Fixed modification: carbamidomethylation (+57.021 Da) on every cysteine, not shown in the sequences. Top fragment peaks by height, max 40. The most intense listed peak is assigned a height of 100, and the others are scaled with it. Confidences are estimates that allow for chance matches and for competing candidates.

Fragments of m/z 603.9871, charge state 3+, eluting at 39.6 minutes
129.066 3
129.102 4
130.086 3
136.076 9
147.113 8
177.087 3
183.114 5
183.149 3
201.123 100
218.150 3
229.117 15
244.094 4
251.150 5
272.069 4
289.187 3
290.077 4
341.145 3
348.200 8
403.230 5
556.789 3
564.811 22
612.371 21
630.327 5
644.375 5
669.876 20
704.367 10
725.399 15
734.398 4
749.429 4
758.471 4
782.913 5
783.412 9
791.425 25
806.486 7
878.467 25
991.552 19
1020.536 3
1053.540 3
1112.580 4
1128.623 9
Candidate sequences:
  DLNEPLHLSFLQNAAK (confidence 0.99)
PTMs: none; Molecular formula: C81H128N22O25; Monoisotopic mass: 1808.9421 Da; Error: -1.4 ppm; Explained intensity: 79%; Bond coverage: 12 of 15; From protein: Ubiquitin-like modifier-activating enzyme 6 (UBA6, A0AVT1); Measured neutral mass: 1808.939 Da; Order taken from the database: D1-L2, P5-L6, L11-Q12
Labelled peaks: 129.102 -> y1-H2O, 130.086 -> y1-NH3, 147.113 -> y1, 201.123 -> a2, 218.150 -> y2, 229.117 -> b2, 244.094 -> internal-NE, 251.150 -> internal-LH, 289.187 -> y3, 341.145 -> internal-NEP, 348.200 -> internal-PLH, 403.230 -> y4, 564.811 -> y10(2+), 644.375 -> y6, 669.876 -> y12(2+), 704.367 -> b12(2+), 725.399 -> y13-H2O(2+), 734.398 -> y13(2+), 782.913 -> y14-NH3(2+), 783.412 -> y14-NH3(2+)+i, 791.425 -> y7, 878.467 -> y8, 991.552 -> y9, 1128.623 -> y10

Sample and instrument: The sample derives from Homo sapiens. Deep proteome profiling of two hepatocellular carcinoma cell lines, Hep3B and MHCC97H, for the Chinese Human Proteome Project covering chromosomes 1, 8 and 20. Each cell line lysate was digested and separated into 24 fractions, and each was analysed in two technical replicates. Sample conditions: run type: fraction series; strain: Hep3B; material: cells; health: hepatocellular carcinoma; method: Q Exactive, data-dependent LC-MS/MS; fraction: fraction 11. Fragmentation was carried out by HCD.